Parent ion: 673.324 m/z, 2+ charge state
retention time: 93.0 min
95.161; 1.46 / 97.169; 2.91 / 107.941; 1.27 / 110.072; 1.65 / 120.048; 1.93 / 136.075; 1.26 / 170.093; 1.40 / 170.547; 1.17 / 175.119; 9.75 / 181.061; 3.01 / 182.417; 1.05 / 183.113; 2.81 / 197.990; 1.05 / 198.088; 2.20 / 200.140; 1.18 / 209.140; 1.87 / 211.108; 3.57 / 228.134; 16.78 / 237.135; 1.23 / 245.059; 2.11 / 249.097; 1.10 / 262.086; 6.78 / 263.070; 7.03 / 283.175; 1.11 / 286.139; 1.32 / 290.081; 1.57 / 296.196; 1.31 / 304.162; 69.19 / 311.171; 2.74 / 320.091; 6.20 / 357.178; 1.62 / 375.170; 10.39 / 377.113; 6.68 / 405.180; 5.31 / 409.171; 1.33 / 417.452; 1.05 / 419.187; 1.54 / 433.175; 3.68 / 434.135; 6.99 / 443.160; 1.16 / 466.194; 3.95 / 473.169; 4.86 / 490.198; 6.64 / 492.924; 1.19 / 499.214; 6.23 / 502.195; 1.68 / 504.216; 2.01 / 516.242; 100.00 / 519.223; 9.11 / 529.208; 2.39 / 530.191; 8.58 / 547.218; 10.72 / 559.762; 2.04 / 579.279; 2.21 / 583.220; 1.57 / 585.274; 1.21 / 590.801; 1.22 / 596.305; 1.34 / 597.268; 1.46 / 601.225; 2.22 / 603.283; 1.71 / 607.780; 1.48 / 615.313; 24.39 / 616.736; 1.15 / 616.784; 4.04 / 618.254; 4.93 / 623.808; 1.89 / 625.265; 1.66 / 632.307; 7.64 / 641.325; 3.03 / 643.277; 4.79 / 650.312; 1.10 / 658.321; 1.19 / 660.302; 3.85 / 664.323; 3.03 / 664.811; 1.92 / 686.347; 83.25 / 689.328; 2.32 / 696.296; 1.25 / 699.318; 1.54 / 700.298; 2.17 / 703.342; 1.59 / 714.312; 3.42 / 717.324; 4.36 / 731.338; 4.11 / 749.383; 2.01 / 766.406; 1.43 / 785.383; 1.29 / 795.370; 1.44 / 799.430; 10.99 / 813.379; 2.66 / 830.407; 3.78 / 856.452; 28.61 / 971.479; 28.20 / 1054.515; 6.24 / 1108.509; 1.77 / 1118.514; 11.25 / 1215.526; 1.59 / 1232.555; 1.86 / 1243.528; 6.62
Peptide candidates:
1) INM(ox)DGIAVPDER (confidence 99%)
PTMs: oxidation on M3; Chemical formula: C55H92N16O21S; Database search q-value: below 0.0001; Protein: 205 kDa microtubule-associated protein (Map205, P23226); Protein positions: 291-302; Species: Drosophila melanogaster; Precursor neutral mass: 1344.633 Da
Fragment ions:
ion	m/z
y1	175.119
a2	200.140
b2-NH3	211.108
b2	228.134
int. NM(ox)	262.086
int. M(ox)D	263.070
int. DGI	286.139
y2	304.162
b3-CH4SO	311.171
int. M(ox)DG	320.091
int. DGIA	357.178
b3	375.170
int. NM(ox)D	377.113
y3	419.187
int. M(ox)DGI	433.175
int. NM(ox)DG	434.135
b4-NH3	473.169
b4	490.198
y4-NH3	499.214
y4	516.242
a5	519.223
b5-H2O	529.208
b5-NH3	530.191
b5	547.218
y10^2+	559.762
b6-CH4SO	596.305
y11-H2O^2+	607.780
y5	615.313
y11^2+	616.784
a6	632.307
prec-CH4SO^2+	641.325
b6-NH3	643.277
b6	660.302
prec-H2O^2+	664.323
prec-NH3^2+	664.811
y6	686.347
a7	703.342
b7-NH3	714.312
b7	731.338
b8-CH4SO	766.406
y7	799.430
b8-NH3	813.379
b8	830.407
y8	856.452
y9	971.479
y10-CH4SO	1054.515
y10	1118.514
y11-NH3	1215.526
y11	1232.555

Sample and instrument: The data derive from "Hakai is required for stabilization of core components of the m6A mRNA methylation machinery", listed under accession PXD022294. The sample originates from Drosophila melanogaster. Conditions of this sample: strain: S2R+; material: cells; genotype: control knockdown (lacZ dsRNA). enzyme=trypsin. Acquired on Q Exactive Plus with HCD.